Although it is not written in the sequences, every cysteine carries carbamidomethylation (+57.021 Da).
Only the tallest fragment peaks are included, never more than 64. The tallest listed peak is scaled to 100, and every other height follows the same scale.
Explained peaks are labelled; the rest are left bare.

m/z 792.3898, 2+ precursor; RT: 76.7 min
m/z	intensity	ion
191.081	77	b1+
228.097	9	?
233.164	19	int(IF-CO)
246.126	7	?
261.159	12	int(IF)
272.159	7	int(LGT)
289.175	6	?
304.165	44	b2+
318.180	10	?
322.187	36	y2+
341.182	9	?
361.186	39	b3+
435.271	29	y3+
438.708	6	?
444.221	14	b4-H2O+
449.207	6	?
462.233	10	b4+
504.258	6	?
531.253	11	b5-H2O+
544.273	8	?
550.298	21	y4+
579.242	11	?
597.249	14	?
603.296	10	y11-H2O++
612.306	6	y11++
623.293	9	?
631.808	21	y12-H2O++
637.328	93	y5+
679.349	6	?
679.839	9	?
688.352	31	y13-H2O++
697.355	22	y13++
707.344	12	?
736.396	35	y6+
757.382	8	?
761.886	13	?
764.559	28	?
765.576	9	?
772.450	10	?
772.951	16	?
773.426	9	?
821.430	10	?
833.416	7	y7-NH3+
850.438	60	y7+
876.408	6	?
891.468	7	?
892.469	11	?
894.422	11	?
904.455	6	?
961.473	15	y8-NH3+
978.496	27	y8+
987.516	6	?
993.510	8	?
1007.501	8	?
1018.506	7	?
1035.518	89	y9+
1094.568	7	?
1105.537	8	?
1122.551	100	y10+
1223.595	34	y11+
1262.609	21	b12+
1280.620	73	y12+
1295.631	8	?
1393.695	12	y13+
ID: (carb)-FLGTSGQNVSDIFR
ID confidence: 0.99
Error: -5.6 ppm
Share of listed intensity explained: 75%
Protein match: DNA polymerase delta subunit 2 (POLD2, P49005)
Precursor neutral mass: 1582.765 Da
Residues whose order the peaks leave open: F13-R14

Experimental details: Taxonomy: Homo sapiens. The study examines how HER2-positive BT-474 breast cancer cells respond to the kinase inhibitor lapatinib and how kinome reprogramming and signalling rewiring arise in an established lapatinib-resistant cell line model. Proteome, kinome and phosphoproteome were profiled by mass spectrometry in three biological replicates. Recorded for this sample: strain: BT-474; material: cultured breast cancer cells; extract: full proteome, hydrophilic strong anion exchange fractionation; fraction: 7. enzyme=trypsin. Acquired with HCD fragmentation.